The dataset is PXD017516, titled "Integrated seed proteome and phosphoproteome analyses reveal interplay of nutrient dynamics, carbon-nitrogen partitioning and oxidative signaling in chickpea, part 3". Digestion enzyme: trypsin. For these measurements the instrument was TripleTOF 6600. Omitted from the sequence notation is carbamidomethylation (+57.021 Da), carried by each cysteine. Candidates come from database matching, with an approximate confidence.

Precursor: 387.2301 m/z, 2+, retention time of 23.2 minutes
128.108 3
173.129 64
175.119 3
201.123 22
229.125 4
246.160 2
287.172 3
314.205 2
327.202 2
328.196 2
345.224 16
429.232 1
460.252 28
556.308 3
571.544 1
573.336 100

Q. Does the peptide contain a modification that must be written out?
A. No reportable modification.

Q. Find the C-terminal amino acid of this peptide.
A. R = arginine.

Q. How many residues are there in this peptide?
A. Residue count: 7.

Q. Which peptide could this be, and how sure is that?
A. SIIDVAR - secure

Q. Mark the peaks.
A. 173.129 (a2); 175.119 (y1); 201.123 (b2); 287.172 (y5++); 314.205 (b3); 328.196 (y3-NH3); 345.224 (y3); 429.232 (b4); 460.252 (y4); 556.308 (y5-NH3); 573.336 (y5)

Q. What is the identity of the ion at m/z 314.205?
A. Identity of m/z 314.205: b3 - the first 3 residues (SII), charge 1+.

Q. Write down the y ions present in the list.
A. y1, y3, y4 and y5.

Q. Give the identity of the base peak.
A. At m/z 573.336 the ion is y5, which denotes the last 5 residues (IDVAR), charge 1+.

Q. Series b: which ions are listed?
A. b2, b3 and b4.